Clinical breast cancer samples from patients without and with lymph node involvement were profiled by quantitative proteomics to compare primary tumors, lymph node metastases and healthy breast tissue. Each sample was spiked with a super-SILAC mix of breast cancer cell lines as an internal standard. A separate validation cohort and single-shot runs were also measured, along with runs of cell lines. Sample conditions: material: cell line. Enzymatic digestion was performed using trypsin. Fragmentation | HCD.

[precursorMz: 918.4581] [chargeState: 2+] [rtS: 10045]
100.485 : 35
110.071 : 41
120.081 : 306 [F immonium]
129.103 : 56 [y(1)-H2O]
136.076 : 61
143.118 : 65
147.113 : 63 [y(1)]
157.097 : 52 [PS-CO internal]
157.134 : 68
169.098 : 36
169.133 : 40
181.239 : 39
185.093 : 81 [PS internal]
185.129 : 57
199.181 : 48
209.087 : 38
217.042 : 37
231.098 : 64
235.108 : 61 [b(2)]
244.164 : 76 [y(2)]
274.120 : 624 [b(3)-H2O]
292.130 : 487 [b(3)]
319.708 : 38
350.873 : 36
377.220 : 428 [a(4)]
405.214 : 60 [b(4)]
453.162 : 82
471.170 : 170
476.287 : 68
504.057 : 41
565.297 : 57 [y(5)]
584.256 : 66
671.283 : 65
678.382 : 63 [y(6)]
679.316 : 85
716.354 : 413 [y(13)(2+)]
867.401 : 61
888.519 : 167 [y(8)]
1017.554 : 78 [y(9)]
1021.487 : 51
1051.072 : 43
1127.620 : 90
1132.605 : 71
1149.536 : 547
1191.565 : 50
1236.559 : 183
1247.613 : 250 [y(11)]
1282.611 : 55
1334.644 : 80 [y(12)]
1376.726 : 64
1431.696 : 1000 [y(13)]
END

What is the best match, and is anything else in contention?
FSGLPSN(deam)DEPILSFSPK - 99%

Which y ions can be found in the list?
y1, y2, y5, y6, y8, y9, y11, y12 and y13.